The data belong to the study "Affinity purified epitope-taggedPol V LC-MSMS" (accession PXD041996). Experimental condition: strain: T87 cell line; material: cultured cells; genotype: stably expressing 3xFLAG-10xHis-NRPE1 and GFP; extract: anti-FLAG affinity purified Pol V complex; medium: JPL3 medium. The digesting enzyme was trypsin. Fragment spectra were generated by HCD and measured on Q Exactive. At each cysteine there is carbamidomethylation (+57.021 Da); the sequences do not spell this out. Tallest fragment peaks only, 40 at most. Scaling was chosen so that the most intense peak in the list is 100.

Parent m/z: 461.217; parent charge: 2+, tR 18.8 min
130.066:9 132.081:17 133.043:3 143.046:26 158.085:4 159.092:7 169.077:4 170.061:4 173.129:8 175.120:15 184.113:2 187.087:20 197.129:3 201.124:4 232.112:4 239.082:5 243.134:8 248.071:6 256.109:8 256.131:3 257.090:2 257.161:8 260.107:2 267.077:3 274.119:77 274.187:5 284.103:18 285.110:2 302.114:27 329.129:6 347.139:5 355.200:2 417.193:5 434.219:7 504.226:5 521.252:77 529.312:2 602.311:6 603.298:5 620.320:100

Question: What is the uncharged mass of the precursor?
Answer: Multiplying (m/z − 1.00728) by 2 gives a neutral mass of 920.419 Da.

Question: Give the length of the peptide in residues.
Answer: 7 residues long.

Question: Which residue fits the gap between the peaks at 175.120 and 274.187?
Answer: A gap of 99.067 fits valine (V), residue mass 99.068.

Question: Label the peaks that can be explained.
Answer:
imm(C(cam))	133.04
imm(W)	159.09
y1	175.12
CV-CO internal	232.11
SC internal	248.07
y2-NH3	257.16
CV internal	260.11
a2	274.12
y2	274.19
b2-H2O	284.10
b2	302.11
VSC-H2O internal	329.13
VSC internal	347.14
y3-NH3	417.19
y3	434.22
y4-NH3	504.23
y4	521.25
y5-H2O	602.31
y5-NH3	603.30
y5	620.32

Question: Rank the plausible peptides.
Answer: DWVSCVR
ID confidence: 99%

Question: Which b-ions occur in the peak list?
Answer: b2.

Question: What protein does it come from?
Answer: Small ribosomal subunit protein RACK1z (RACK1A, O24456), residues 151 to 157.

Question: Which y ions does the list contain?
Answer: y1, y2, y3, y4 and y5.